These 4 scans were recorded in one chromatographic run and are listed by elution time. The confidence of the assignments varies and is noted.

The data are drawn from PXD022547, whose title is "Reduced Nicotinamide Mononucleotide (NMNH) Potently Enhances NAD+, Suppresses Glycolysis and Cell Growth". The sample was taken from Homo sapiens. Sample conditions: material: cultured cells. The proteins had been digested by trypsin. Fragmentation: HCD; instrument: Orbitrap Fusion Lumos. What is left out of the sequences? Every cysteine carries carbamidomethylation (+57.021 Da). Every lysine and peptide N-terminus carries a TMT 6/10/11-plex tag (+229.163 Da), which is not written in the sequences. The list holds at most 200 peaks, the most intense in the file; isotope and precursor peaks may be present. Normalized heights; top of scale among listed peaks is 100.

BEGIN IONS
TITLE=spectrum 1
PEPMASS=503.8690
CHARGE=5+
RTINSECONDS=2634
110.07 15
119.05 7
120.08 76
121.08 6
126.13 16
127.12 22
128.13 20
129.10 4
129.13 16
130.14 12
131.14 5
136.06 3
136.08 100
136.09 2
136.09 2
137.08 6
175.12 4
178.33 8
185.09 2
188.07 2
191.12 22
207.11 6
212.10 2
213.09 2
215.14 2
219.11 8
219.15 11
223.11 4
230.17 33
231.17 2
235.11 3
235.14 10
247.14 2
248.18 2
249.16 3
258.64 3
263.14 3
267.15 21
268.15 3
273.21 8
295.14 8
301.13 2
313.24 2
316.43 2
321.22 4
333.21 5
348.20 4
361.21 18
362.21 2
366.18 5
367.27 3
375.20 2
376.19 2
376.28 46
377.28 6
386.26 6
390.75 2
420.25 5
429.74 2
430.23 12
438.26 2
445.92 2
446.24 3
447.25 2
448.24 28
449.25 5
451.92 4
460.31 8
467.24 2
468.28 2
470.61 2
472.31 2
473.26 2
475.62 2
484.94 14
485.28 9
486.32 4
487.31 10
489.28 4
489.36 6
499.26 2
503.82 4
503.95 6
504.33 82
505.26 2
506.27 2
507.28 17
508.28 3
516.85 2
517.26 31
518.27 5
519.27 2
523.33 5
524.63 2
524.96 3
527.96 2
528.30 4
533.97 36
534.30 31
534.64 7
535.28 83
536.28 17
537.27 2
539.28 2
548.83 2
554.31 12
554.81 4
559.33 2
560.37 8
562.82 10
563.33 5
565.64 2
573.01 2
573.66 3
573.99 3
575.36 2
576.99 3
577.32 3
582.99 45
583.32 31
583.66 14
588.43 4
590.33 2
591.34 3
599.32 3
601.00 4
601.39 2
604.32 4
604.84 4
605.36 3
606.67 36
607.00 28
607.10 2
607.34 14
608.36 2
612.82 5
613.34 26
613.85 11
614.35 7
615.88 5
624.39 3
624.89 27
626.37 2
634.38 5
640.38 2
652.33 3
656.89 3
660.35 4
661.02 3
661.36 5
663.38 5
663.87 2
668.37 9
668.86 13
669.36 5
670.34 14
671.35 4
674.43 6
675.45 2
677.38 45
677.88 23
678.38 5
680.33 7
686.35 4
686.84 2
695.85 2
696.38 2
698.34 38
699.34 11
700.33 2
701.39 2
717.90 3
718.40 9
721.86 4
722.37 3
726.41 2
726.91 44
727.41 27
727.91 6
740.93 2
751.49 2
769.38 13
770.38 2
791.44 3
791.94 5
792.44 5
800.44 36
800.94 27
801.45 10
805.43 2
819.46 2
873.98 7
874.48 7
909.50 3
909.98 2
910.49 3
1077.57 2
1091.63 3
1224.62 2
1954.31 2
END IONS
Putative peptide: none found

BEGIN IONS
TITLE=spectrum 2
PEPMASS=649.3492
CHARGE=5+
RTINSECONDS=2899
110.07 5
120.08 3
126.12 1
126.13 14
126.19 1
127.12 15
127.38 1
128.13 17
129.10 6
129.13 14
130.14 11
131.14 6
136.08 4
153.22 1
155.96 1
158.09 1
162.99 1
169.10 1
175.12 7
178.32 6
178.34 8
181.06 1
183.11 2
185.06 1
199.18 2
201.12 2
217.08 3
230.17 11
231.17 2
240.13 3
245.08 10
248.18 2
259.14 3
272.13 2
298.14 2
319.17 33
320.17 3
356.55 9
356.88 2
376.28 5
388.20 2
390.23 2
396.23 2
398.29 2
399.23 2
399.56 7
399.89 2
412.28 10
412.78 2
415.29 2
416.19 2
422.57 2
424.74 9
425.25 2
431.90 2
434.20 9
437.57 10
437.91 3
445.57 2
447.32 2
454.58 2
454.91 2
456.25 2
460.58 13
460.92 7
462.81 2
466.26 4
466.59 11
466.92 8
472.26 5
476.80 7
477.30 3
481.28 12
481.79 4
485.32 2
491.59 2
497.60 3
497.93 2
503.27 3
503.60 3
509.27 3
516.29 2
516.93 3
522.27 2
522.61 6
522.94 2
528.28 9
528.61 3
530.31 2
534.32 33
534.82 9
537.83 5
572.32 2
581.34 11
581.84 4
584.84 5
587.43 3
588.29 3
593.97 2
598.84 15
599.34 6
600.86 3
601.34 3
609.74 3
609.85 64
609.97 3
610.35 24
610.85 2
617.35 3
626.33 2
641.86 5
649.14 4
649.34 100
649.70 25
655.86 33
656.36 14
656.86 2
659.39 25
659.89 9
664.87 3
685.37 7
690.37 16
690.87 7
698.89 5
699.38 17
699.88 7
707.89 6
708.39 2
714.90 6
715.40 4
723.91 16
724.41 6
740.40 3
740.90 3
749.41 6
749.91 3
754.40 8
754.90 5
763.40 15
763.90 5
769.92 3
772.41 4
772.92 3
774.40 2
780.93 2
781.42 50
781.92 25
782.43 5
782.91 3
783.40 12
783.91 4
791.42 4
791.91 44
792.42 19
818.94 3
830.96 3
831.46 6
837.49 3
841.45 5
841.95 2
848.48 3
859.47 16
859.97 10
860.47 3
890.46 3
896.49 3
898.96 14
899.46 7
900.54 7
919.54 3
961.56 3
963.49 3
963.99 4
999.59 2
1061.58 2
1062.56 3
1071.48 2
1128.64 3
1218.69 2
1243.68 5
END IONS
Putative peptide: no confident match

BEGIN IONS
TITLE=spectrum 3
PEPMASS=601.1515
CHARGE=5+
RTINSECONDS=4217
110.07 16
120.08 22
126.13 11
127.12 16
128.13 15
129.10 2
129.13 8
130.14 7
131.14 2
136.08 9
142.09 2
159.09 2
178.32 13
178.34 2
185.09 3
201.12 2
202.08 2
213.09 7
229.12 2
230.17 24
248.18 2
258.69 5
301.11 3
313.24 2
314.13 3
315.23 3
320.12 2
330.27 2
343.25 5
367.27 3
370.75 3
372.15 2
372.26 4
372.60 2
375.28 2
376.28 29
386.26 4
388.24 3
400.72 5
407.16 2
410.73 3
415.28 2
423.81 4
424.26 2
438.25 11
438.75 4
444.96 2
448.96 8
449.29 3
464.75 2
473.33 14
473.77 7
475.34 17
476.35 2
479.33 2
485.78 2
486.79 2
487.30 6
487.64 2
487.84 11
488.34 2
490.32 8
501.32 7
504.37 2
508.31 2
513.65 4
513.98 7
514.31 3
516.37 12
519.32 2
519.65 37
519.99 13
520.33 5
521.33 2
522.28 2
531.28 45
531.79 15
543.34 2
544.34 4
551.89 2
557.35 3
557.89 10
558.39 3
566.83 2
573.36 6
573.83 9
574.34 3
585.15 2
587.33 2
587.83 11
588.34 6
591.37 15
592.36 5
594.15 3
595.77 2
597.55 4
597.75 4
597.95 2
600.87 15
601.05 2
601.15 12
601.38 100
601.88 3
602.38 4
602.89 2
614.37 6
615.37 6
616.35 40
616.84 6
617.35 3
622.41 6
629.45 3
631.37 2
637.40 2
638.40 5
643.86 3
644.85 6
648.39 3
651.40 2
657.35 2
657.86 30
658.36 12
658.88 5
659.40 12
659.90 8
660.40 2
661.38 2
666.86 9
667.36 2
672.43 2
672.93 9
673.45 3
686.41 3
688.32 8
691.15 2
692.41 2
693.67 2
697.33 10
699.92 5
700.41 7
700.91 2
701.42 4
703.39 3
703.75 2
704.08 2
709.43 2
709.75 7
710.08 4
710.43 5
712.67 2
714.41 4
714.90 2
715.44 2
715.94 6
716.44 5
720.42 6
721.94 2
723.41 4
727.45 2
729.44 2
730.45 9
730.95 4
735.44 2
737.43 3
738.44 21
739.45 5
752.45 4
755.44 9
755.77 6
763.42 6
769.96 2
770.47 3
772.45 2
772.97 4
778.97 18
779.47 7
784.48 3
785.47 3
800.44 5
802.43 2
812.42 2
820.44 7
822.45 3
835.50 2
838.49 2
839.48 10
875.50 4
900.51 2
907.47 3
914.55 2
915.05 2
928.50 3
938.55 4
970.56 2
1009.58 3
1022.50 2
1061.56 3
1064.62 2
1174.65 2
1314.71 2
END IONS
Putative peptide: unassigned

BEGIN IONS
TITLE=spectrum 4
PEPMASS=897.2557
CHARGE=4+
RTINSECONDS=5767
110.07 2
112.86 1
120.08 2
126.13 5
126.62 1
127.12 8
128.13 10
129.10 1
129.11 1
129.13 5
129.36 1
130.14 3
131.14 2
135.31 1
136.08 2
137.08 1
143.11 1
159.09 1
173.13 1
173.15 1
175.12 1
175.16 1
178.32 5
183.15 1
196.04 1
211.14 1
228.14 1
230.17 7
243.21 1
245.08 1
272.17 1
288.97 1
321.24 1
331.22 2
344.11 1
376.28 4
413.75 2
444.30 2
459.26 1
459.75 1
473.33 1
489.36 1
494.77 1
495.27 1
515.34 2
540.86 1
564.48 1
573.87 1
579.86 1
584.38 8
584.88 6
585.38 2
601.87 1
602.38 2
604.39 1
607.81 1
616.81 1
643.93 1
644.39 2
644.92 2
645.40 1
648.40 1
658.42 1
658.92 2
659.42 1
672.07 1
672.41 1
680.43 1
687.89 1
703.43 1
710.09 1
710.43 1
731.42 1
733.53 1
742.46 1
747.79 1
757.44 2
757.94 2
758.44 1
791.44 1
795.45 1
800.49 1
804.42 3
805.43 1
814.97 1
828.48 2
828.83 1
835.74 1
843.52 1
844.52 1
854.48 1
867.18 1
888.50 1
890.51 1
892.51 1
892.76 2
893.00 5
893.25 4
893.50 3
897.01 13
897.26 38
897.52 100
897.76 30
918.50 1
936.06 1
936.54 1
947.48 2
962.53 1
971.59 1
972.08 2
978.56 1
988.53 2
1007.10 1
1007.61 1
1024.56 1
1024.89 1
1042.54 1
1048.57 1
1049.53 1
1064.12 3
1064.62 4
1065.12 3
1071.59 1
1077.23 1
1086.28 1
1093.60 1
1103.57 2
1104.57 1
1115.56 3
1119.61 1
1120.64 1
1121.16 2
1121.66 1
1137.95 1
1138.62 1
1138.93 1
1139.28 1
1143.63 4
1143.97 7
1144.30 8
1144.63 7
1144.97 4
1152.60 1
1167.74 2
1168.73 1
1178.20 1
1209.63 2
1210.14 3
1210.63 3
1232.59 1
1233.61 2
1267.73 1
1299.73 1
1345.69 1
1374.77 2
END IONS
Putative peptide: no reliable match